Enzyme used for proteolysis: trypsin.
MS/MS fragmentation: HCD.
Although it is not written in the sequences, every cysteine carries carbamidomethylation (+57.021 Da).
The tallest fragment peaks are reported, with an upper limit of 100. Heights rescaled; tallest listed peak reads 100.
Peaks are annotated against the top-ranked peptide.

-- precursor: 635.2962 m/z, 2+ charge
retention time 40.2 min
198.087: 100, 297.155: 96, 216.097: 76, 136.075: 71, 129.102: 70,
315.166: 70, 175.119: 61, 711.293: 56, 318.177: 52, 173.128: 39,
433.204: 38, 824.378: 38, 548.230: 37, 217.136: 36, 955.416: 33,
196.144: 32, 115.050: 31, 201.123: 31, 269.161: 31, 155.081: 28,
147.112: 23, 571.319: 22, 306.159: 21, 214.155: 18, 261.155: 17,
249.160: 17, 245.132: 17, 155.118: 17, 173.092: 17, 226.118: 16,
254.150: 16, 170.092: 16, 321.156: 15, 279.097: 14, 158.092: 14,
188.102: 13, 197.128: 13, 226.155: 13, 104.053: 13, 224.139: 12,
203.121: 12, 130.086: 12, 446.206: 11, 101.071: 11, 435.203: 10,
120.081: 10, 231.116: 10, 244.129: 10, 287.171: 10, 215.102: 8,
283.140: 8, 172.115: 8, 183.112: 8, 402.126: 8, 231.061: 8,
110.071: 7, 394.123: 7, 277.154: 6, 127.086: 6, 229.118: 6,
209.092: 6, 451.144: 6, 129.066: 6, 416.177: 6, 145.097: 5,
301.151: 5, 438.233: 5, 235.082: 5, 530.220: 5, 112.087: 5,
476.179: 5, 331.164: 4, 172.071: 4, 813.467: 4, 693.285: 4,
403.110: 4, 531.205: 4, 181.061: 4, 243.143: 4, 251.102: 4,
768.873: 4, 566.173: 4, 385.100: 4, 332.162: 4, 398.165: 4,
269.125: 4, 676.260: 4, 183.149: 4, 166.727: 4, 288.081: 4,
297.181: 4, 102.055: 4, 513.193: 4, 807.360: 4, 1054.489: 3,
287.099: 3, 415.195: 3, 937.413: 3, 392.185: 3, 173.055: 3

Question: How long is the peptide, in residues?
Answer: The peptide has 11 residues.

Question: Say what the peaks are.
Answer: 147.112 y1, 261.155 y2, 318.177 y3, 433.204 y4, 548.230 y5, 711.293 y6, 824.378 y7, 955.416 y8, 1054.489 y9, 115.050 b1, 216.097 b2, 315.166 b3, 446.206 b4, 129.102 y1-H2O, 130.086 y1-NH3, 243.143 y2-H2O, 244.129 y2-NH3, 301.151 y3-NH3, 415.195 y4-H2O, 416.177 y4-NH3, 530.220 y5-H2O, 531.205 y5-NH3, 693.285 y6-H2O, 937.413 y8-H2O, 198.087 b2-H2O, 297.155 b3-H2O, 188.102 a2, 287.171 a3, 172.071 int. GN, 173.055 int. DG, 173.128 int. TV-CO, 183.112 int. TV-H2O, 201.123 int. TV, 203.121 int. VM-CO, 217.136 int. ML-CO, 231.061 int. DD, 231.116 int. VM, 245.132 int. ML, 249.160 int. LY-CO, 251.102 int. YD-CO, 277.154 int. LY, 279.097 int. YD, 287.099 int. DGN, 288.081 int. DDG, 332.162 int. TVM, 394.123 int. YDD, 402.126 int. DDGN, 451.144 int. YDDG, 104.053 M immonium, 136.075 Y immonium

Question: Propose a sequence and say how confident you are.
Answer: [Carbamyl]-ATVMLYDDGNK (confidence 99%)

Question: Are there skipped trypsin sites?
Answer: Zero missed sites.

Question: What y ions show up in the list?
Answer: y1, y2, y3, y4, y5, y6, y7, y8 and y9.